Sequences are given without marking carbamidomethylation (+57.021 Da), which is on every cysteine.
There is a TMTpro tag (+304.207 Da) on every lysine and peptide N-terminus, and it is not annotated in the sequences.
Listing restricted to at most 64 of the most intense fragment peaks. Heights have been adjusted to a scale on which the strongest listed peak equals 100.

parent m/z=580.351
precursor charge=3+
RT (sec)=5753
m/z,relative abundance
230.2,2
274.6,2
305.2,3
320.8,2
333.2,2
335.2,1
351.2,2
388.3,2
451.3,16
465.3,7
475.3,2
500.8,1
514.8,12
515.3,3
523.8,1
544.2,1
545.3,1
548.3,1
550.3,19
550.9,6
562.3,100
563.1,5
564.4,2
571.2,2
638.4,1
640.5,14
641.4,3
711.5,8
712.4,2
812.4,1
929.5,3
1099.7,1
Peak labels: 640.5 = y6, 320.8 = y6++, 711.5 = y7 +A, 475.3 = b2 +GL, 929.5 = b6, 465.3 = b6++, 514.8 = b7++ +V, 1099.7 = b8 +A, 550.3 = b8++, 641.4 = y6 isotope, 712.4 = y7 isotope
Top hit: GLPLEDVAPAALLR - probable
Mods: only the fixed ones; Elemental formula: C73[13C]7H136N18[15N]2O22; Theoretical neutral mass: 1738.0314 Da; Share of listed intensity explained: 32%; Bonds covered: 4 of 13; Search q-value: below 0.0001; Protein: Small ribosomal subunit protein uS5 (rpsE, A0ABY3WLP6); Position in protein: 181-194; Species: Streptomyces formicae; Precursor neutral mass: 1738.031 Da; Stretches of unproven order: G1-L2, P3-D6, P9-R14

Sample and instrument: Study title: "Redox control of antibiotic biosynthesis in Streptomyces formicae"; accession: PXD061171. Sample from Streptomyces formicae. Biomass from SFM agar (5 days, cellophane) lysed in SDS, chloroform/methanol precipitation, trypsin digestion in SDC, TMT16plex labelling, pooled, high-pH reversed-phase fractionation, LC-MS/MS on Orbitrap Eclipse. Conditions of this sample: material: whole-cell biomass; medium: SFM agar; time: 5 days growth. Cleavage enzyme: trypsin. Acquired on Orbitrap Eclipse with CID. Fragment masses are of low resolution, good to about 0.5 m/z.